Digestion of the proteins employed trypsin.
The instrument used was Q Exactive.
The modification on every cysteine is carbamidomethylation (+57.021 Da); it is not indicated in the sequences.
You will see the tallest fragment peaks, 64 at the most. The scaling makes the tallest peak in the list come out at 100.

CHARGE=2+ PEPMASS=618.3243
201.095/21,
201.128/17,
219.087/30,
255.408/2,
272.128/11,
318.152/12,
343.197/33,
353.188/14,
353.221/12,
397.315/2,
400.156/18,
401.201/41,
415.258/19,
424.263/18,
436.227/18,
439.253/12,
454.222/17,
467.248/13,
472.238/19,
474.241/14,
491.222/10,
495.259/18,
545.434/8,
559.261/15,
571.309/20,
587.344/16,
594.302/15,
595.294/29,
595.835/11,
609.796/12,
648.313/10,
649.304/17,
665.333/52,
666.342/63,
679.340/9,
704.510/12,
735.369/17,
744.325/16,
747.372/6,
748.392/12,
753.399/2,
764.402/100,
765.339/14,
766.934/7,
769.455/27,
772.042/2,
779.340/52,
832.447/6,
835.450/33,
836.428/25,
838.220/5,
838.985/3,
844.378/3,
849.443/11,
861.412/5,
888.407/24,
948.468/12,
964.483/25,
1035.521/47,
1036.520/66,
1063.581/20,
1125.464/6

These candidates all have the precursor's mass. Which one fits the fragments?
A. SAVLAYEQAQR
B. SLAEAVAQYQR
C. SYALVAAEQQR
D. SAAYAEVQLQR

Candidate B. b and y ions matched: 0 for A, 9 for B, 0 for C and 0 for D.

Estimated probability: 0.99
Peak identities: 401.201 b4, 454.222 b5-H2O, 472.238 b5, 474.241 y8-NH3(2+), 491.222 internal AQYQ, 571.309 b6, 594.302 y4, 648.313 y5-NH3, 665.333 y5, 747.372 y6-NH3, 764.402 y6, 835.450 y7, 964.483 y8, 1035.521 y9